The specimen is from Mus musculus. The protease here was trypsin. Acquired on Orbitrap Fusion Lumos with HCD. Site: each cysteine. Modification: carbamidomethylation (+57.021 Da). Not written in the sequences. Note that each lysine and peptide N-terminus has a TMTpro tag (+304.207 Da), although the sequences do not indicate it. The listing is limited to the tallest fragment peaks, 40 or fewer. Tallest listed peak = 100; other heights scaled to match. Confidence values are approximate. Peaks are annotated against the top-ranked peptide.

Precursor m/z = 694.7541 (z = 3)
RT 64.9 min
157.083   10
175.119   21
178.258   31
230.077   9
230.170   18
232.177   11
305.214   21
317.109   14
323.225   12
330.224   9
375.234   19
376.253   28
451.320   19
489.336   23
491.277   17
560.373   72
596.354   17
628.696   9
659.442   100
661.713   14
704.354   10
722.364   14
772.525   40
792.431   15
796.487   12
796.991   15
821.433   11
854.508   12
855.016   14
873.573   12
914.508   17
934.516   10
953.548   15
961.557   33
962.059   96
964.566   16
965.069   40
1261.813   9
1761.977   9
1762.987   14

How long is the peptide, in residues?
Length: 14 residues.

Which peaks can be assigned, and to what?
- y1 +R, 175.119
- y3 +VT, 375.234
- y8, 1261.813
- y12 2+, 796.487
- b1 +A, 376.253
- b2 +D, 491.277
- b5 +GSS, 722.364
- b6 +V, 821.433
- b7 +L, 934.516
- b10 2+ +IIK, 796.991
- b11 2+ +D, 854.508
- b5-H2O, 704.354
- whole tag, 305.214
- b11 2+ isotope, 855.016

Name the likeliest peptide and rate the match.
1. ADGSSVLIIKDVTR, high

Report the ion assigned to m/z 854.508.
That's b11 2+ at m/z 854.508, in other words the first 11 residues (ADGSSVLIIKD), charge 2+.

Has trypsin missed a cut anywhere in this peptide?
The peptide has 1, after K10.